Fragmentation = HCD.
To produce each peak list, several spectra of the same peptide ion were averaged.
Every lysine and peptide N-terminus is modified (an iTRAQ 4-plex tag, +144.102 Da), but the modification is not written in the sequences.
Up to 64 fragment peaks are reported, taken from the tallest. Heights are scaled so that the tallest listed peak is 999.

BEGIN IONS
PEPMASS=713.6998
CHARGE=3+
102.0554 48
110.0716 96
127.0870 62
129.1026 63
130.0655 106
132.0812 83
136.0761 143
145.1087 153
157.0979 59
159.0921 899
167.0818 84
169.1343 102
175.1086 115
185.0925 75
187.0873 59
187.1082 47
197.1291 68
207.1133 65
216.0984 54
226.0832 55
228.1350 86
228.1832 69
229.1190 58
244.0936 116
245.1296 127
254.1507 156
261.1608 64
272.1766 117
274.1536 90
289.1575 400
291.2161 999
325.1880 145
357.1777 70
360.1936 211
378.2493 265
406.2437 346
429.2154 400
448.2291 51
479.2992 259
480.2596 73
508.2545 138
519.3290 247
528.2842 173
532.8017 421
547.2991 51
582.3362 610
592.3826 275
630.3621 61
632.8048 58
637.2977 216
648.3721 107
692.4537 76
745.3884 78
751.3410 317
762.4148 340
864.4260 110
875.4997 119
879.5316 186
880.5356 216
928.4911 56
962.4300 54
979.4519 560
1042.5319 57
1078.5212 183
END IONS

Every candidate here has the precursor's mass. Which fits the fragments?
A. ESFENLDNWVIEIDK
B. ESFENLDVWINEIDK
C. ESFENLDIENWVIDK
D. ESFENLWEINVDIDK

B
b and y ions matched to peaks: 10 for A, 13 for B, 9 for C and 8 for D.

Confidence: very high
Fragment assignments: y1+ at 291.2161, immonium W at 159.0921, b7+ at 979.4519, y2+ at 406.2437, y5+ at 762.4148, b5+ at 751.3410, y3+ at 519.3290, b4+ at 637.2977, b8+ at 1078.5212, tag ion at 145.1087, b3+ at 508.2545, y6+ at 875.4997, internal EN at 244.0936, b6+ at 864.4260, y4+ at 648.3721, b1+ at 274.1536, internal NL at 228.1350, y5-NH3+ at 745.3884, a3+ at 480.2596, internal ENL at 357.1777, y4-H2O+ at 630.3621, internal LD at 229.1190, internal EN-H2O at 226.0832, internal EN-CO at 216.0984, b7-NH3+ at 962.4300, immonium E at 102.0554